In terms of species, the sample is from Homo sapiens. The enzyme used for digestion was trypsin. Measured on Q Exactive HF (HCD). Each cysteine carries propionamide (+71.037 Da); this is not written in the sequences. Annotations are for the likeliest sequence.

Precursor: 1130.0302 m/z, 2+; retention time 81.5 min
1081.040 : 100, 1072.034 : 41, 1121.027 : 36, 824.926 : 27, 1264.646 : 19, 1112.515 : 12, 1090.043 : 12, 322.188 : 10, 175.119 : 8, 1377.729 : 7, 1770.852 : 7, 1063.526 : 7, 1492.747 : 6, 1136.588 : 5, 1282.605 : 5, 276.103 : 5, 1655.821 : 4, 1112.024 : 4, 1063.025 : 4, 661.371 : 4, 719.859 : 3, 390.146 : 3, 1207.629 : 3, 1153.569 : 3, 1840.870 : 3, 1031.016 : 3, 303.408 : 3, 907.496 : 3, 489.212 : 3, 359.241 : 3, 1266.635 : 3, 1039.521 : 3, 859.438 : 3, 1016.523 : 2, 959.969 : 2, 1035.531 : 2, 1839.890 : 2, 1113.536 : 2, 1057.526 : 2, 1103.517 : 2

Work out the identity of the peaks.
mz,ion
175.12,y1
276.10,b2
359.24,y3
390.15,b3
489.21,b4
1035.53,y8
1121.03,p-H2O++
1136.59,y9
1207.63,y10
1264.65,y11
1377.73,y12
1492.75,y13
1655.82,y14
1770.85,y15

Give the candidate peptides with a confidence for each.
{"TCNVDYDIGATQCNFILAR": "very strong"}

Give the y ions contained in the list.
y1, y3, y8, y9, y10, y11, y12, y13, y14 and y15.

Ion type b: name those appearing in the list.
b2, b3 and b4.

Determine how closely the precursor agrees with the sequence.
Compared with the calculated m/z (1130.0303), the error amounts to -0.1 ppm.

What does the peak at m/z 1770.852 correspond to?
Ion y15 is the peak at m/z 1770.852: the last 15 residues (DYDIGATQCNFILAR), charge 1+.